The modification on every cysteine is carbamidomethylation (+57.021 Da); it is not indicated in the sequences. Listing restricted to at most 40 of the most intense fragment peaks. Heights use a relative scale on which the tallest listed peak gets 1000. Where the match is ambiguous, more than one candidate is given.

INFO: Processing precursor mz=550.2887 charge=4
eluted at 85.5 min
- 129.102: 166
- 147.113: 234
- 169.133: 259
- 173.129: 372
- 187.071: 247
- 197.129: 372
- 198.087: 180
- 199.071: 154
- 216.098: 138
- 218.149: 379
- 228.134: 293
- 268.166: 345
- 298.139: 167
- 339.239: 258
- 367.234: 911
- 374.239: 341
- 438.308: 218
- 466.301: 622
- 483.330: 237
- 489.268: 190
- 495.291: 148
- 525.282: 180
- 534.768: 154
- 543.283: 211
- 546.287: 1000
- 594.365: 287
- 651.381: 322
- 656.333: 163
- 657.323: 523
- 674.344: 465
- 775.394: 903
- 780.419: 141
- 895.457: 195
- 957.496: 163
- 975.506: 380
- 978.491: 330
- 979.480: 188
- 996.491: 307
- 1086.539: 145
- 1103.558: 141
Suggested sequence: VPVAVQGEDTVQSLTQGDGVAK 98%
Elemental formula: C93H156N26O35; Calculated mass: 2197.1226 Da; From protein: Complement C3 (C3, P01024); Protein positions: 387-408; Residues whose order the peaks leave open: V1-P2, V3-A4, S13-L14, G19-V20
Assigned peaks:
- 129.102: 166 "y1-H2O"
- 147.113: 234 "y1"
- 169.133: 259 "a2"
- 173.129: 372 "n/a"
- 187.071: 247 "internal GE"
- 197.129: 372 "b2"
- 198.087: 180 "internal QS-H2O"
- 199.071: 154 "n/a"
- 216.098: 138 "internal QS"
- 218.149: 379 "y2"
- 228.134: 293 "internal VQ"
- 268.166: 345 "internal PVA"
- 298.139: 167 "n/a"
- 339.239: 258 "a4"
- 367.234: 911 "b4"
- 374.239: 341 "y4"
- 438.308: 218 "a5"
- 466.301: 622 "b5"
- 483.330: 237 "n/a"
- 489.268: 190 "y5"
- 495.291: 148 "internal PVAVQ"
- 525.282: 180 "n/a"
- 534.768: 154 "n/a"
- 543.283: 211 "y11-H2O 2+"
- 546.287: 1000 "y6"
- 594.365: 287 "b6"
- 651.381: 322 "b7"
- 656.333: 163 "y7-H2O"
- 657.323: 523 "y7-NH3"
- 674.344: 465 "y7"
- 775.394: 903 "y8"
- 780.419: 141 "b8"
- 895.457: 195 "b9"
- 957.496: 163 "y10-H2O"
- 975.506: 380 "y10"
- 978.491: 330 "b10-H2O"
- 979.480: 188 "b10-NH3"
- 996.491: 307 "b10"
- 1086.539: 145 "y11-NH3"
- 1103.558: 141 "y11"

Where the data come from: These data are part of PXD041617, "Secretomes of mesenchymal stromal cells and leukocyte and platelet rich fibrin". organism=Homo sapiens. Proteolysis was carried out with trypsin. How were the spectra acquired? On LTQ Orbitrap Elite, using HCD.